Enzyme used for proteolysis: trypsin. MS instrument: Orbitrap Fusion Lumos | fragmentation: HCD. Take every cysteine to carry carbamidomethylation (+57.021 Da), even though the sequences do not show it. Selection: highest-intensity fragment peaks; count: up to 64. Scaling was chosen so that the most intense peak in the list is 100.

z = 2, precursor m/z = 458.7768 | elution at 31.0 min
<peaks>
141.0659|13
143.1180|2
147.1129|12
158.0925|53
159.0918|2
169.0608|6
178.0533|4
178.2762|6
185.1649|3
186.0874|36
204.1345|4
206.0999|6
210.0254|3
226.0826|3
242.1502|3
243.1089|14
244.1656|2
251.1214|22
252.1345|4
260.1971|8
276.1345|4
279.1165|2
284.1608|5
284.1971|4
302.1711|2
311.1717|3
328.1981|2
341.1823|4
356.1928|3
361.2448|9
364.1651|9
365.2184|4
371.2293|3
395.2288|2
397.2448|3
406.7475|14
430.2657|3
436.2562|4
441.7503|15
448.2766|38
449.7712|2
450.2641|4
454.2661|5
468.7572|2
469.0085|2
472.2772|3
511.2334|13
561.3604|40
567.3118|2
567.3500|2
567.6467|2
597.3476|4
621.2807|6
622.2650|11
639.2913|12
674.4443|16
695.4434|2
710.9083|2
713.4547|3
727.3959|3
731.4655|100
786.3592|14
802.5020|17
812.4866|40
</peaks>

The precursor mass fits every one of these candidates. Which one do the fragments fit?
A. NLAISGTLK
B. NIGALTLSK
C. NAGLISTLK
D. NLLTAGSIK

Selected: C, NAGLISTLK. The b and y ion matches total 4 for A, 5 for B, 11 for C and 3 for D.

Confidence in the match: 99%
Peak labels:
ion	m/z
y(1)	147.1129
y(2)	260.1971
y(3)	361.2448
y(4)	448.2766
y(5)	561.3604
y(6)	674.4443
y(7)	731.4655
y(8)	802.5020
b(2)	186.0874
b(3)	243.1089
b(4)	356.1928
y(4)-H2O	430.2657
y(7)-H2O	713.4547
b(2)-NH3	169.0608
b(3)-NH3	226.0826
a(2)	158.0925
a(4)	328.1981
prec-H2O^2	449.7712
prec-NH3^2	450.2641
int AGL	242.1502
int IST-H2O	284.1608
int GLI	284.1971
int IST	302.1711
int GLIS	371.2293